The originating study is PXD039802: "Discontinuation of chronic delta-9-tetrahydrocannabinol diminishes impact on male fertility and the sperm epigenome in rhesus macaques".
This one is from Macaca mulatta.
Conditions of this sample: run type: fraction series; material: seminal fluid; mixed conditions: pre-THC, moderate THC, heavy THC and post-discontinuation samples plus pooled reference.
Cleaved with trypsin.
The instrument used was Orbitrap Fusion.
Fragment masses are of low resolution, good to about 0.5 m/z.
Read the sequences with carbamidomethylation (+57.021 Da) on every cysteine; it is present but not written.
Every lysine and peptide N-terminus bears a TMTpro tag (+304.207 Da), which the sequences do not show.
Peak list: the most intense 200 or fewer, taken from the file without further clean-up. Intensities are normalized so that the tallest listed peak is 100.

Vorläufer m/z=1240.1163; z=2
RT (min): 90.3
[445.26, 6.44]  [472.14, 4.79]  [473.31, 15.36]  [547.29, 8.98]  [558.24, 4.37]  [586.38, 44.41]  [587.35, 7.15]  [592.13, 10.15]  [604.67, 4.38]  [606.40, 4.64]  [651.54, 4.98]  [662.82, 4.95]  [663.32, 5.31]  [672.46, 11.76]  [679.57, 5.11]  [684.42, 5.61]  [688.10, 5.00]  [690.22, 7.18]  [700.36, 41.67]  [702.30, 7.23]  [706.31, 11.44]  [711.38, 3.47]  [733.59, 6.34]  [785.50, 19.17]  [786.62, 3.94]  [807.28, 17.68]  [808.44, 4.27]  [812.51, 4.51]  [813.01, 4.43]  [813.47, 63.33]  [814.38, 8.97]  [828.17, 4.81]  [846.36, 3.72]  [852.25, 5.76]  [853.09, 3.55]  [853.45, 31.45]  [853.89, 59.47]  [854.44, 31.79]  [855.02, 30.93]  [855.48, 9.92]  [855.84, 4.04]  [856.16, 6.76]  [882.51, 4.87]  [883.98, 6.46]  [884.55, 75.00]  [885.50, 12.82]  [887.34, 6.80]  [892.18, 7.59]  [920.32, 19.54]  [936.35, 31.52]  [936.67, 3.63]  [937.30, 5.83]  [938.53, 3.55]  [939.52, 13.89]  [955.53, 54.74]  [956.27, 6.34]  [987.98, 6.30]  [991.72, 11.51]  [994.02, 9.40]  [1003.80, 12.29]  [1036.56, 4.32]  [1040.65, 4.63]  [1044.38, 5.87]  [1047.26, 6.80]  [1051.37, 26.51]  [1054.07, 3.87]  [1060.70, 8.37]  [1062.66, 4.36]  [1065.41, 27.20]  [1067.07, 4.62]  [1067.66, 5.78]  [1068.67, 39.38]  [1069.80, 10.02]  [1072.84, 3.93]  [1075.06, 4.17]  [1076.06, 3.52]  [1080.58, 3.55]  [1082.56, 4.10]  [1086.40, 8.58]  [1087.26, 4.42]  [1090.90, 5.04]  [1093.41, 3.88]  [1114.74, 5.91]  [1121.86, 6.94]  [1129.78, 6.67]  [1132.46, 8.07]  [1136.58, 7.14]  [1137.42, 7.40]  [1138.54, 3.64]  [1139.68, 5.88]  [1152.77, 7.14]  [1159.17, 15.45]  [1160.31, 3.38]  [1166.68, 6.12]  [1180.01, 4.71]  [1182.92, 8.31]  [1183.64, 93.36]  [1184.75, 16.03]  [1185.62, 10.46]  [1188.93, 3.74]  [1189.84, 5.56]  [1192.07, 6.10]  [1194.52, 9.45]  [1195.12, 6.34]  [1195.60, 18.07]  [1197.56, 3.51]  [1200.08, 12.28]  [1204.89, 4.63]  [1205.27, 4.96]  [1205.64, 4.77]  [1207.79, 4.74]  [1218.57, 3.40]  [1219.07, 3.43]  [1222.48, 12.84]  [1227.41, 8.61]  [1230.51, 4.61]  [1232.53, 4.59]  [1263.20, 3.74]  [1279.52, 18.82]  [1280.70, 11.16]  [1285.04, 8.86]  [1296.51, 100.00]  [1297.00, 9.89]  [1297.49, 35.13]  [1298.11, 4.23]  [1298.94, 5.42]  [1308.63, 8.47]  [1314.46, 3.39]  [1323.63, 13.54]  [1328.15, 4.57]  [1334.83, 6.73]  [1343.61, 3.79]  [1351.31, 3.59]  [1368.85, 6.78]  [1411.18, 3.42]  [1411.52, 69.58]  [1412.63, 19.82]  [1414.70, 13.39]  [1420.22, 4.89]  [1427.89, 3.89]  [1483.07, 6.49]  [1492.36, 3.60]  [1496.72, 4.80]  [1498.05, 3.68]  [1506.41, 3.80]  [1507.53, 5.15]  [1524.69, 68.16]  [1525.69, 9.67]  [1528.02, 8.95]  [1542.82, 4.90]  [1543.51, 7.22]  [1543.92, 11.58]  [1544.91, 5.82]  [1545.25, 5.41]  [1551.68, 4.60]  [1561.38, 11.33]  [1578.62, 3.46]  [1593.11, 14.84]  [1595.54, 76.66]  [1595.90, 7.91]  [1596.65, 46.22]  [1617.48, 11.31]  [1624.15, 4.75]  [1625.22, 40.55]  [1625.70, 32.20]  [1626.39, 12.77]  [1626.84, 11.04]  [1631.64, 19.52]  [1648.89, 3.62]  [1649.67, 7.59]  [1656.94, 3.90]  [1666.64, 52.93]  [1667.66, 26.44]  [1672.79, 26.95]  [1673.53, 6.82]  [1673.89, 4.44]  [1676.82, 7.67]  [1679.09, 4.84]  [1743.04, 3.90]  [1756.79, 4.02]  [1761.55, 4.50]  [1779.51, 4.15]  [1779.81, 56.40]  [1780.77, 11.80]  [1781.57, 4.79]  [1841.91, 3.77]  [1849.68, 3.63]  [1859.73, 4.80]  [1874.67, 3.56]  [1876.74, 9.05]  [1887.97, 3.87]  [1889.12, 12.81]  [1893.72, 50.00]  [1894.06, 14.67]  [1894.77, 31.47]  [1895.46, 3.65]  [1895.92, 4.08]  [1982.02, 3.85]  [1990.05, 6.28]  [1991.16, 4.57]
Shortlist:
1) PALNLAALDCAEETNSAVCR, 0.99
Monoisotopic mass: 2478.2167 Da
Intensity explained: 50%
Bonds covered: 14 of 19
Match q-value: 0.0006
Residues the ladder does not order: P1-A2, S16-R20
Marked peaks: 1296.51 = y11, 1183.64 = b9, 1595.54 = y14, 884.55 = b6, 1411.52 = y12, 1524.69 = y13, 813.47 = b5, 1779.81 = y16, 955.53 = b7, 1666.64 = y15, 1893.72 = y17, 586.38 = b3, 700.36 = b4, 1068.67 = b8, 936.35 = y8, 1065.41 = y9, 1672.79 = b13, 1667.66 = y15 isotope, 1412.63 = y12 isotope, 785.50 = a5, 1279.52 = y11-17, 807.28 = y7, 1184.75 = b9 isotope, 473.31 = b2, 1414.70 = b11, 885.50 = b6 isotope, 1780.77 = y16 isotope, 672.46 = a4, 706.31 = y6, 1280.70 = y11-17 isotope, 592.13 = y5, 1069.80 = b8 isotope, 1525.69 = y13 isotope, 1876.74 = y17-17, 814.38 = b5 isotope, 1649.67 = y15-17, 587.35 = b3 isotope, 445.26 = a2, 1166.68 = b9-17, 1507.53 = y13-17, 1040.65 = a8, 808.44 = y7 isotope, 1756.79 = b14-17, 1887.97 = b15, 1343.61 = b10, 1578.62 = y14-17